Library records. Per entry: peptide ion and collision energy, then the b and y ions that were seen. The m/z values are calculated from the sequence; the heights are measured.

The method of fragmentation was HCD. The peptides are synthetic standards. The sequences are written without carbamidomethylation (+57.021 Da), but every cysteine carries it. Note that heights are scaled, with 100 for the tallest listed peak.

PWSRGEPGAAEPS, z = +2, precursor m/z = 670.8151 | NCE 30
106.0499 (4) (y1)
203.1026 (100) (y2)
284.1393 (1) (b2)
332.1452 (3) (y3)
357.1719 (2) (b6++)
434.2090 (4) (b8++)
469.7276 (13) (b9++)
505.2462 (20) (b10++)
527.2725 (2) (b4)
569.7675 (16) (b11++)
618.2938 (2) (b12++)
628.2937 (4) (y7)
713.3365 (12) (b6)
867.4108 (4) (b8)
938.4479 (10) (b9)
1009.4850 (15) (b10)
1057.4908 (2) (y11)
1138.5276 (63) (b11)

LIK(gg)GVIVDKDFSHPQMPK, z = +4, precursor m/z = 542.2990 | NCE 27
147.1128 (15) (y1)
227.1754 (22) (b2)
244.1656 (46) (y2)
300.6623 (36) (y5++)
369.1918 (7) (y6++)
375.2061 (10) (y3)
399.2397 (17) (b10+++)
405.5378 (8) (y10+++)
469.3133 (14) (b3)
476.9029 (13) (y12+++)
522.9595 (27) (b13+++)
543.7555 (11) (y9++)
566.6275 (28) (y15+++)
597.9966 (12) (b15+++)
600.3174 (52) (y5)
607.8030 (20) (y10++)
625.4032 (12) (b5)
641.6768 (19) (b16+++)
647.3401 (100) (y16+++)
665.3165 (42) (y11++)
685.0348 (46) (y17+++)
714.8506 (29) (y12++)
738.4872 (13) (b6)
771.3927 (16) (y13++)
849.4376 (22) (y15++)

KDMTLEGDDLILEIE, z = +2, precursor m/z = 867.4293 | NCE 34
148.0604 (48) (y1)
244.1292 (7) (b2)
261.1445 (100) (y2)
375.1697 (4) (b3)
390.1871 (5) (y3)
476.2173 (6) (b4)
503.2133 (5) (b9++)
503.2711 (4) (y4)
559.7554 (14) (b10++)
589.3014 (11) (b5)
616.2974 (7) (b11++)
718.3440 (20) (b6)
775.3655 (4) (b7)
890.3924 (8) (b8)
1005.4194 (36) (b9)
1118.5034 (91) (b10)
1231.5875 (81) (b11)
1344.6715 (15) (b12)
1473.7141 (15) (b13)